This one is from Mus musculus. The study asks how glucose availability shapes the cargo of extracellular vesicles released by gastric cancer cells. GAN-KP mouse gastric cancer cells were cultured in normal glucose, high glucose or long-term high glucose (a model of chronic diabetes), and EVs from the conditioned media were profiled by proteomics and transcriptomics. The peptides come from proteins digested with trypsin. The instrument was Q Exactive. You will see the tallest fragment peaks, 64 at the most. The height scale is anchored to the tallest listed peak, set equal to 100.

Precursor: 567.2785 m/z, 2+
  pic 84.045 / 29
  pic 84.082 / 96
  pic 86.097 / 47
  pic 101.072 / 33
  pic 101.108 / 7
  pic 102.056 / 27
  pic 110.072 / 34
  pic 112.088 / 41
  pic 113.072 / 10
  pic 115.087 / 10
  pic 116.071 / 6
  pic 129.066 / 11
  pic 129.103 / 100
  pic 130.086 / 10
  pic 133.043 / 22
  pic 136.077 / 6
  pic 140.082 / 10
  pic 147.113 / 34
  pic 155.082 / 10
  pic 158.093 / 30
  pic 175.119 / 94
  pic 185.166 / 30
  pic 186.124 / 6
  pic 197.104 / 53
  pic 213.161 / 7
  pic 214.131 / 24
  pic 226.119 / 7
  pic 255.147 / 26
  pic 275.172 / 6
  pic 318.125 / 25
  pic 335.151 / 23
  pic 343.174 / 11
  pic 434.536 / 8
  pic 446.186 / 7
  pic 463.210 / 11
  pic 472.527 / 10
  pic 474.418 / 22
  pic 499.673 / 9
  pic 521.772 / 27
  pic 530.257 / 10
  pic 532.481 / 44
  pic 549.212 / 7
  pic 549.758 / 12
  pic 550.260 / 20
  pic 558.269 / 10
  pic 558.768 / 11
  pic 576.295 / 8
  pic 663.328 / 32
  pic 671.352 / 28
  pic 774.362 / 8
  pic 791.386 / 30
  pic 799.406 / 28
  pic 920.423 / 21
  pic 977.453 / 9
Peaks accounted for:
ion	m/z
y1 +R	175.119
y2 +C(+57.02)	335.151
y3 +Q	463.210
y4 +L	576.295
y5 +S	663.328
y6 +Q	791.386
y7 +E	920.423
b2 +GR	214.131
b3 +E	343.174
b5 +QS	558.269
b6 +L	671.352
b7 +Q	799.406
y1-NH3	158.093
y2-NH3	318.125
y3-NH3	446.186
y6-NH3	774.362
y8-NH3(2+)	530.257
b2-NH3	197.104
parent-NH3(2+)	558.768
E-H2O immonium	84.045
L/I immonium	86.097
Q immonium	101.072
E immonium	102.056
R-NH3 immonium	112.088
C(cam) immonium	133.043
ID: GREQSLQC(+57.02)R (confidence 0.99)
PTMs: carbamidomethylation on C8
Elemental formula: C43H76N18O16S
Calculated monoisotopic mass: 1132.5407 Da
Precursor mass error: +1.5 ppm
Bonds covered: 7 of 8
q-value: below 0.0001
Organism: Mus musculus
Neutral mass: 1132.542 Da
Order taken from the database: G1-R2